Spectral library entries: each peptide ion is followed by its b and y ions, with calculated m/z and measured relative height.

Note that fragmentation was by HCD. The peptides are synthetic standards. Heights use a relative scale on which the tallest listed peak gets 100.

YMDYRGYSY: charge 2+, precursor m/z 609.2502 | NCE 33
182.081 (37) "y(1)"
269.113 (23) "y(2)"
295.111 (7) "b(2)"
410.138 (6) "b(3)"
432.177 (1) "y(3)"
475.197 (5) "b(7)++"
489.198 (1) "y(4)"
518.713 (1) "b(8)++"
527.719 (1) "y(8)++"
573.201 (1) "b(4)"
645.299 (12) "y(5)"
729.302 (3) "b(5)"
786.324 (6) "b(6)"
808.362 (58) "y(6)"
923.389 (100) "y(7)"
949.387 (9) "b(7)"
1036.419 (8) "b(8)"
1054.430 (35) "y(8)"

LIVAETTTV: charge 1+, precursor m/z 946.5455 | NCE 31
219.134 (19) "y(2)"
227.175 (100) "b(2)"
320.182 (7) "y(3)"
326.244 (72) "b(3)"
397.281 (34) "b(4)"
421.229 (6) "y(4)"
526.324 (21) "b(5)"
627.371 (16) "b(6)"

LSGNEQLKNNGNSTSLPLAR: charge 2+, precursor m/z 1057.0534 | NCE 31
175.119 (20) "y(1)"
246.156 (9) "y(2)"
359.240 (4) "y(3)"
372.188 (7) "b(4)"
456.293 (100) "y(4)"
501.230 (8) "b(5)"
569.377 (15) "y(5)"
629.289 (23) "b(6)"
656.409 (13) "y(6)"
686.371 (11) "y(13)++"
742.373 (11) "b(7)"
742.913 (7) "y(14)++"
757.457 (10) "y(7)"
806.942 (6) "y(15)++"
844.489 (12) "y(8)"
870.468 (7) "b(8)"
871.463 (12) "y(16)++"
956.995 (14) "y(18)++"
958.532 (8) "y(9)"
984.511 (10) "b(9)"
1000.511 (7) "y(19)++"
1015.553 (28) "y(10)"
1098.554 (9) "b(10)"
1129.596 (37) "y(11)"
1243.639 (67) "y(12)"
1269.618 (6) "b(12)"
1371.734 (49) "y(13)"
1484.818 (19) "y(14)"
1657.814 (7) "b(16)"

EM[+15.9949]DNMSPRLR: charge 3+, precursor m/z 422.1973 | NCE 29
175.119 (12) "y(1)"
271.182 (10) "y(4)++"
288.203 (2) "y(2)"
314.698 (30) "y(5)++"
380.218 (26) "y(6)++"
437.240 (49) "y(7)++"
494.753 (100) "y(8)++"
568.271 (2) "y(9)++"
628.389 (4) "y(5)"

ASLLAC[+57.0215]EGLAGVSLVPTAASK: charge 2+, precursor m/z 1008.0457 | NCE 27
147.113 (4) "y(1)"
234.145 (7) "y(2)"
385.245 (7) "b(4)"
456.282 (7) "b(5)"
574.320 (100) "y(6)"
616.312 (6) "b(6)"
673.388 (11) "y(7)"
745.355 (6) "b(7)"
786.472 (6) "y(8)"
802.376 (8) "b(8)"
873.504 (30) "y(9)"
915.460 (7) "b(9)"
986.498 (13) "b(10)"
1029.594 (34) "y(11)"
1043.519 (12) "b(11)"
1100.631 (36) "y(12)"
1142.587 (11) "b(12)"
1270.737 (18) "y(14)"
1399.779 (7) "y(15)"
1441.772 (7) "b(15)"
1559.810 (17) "y(16)"
1630.847 (7) "y(17)"

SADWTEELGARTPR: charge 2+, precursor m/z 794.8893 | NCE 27
175.119 (2) "y(1)"
272.172 (6) "y(2)"
373.219 (3) "y(3)"
385.735 (6) "y(7)++"
450.257 (12) "y(8)++"
460.183 (2) "b(4)"
565.302 (1) "y(10)++"
657.379 (2) "y(6)"
658.341 (100) "y(11)++"
690.273 (2) "b(6)"
715.855 (10) "y(12)++"
770.463 (5) "y(7)"
819.316 (2) "b(7)"
1216.559 (4) "b(11)"
1317.607 (2) "b(12)"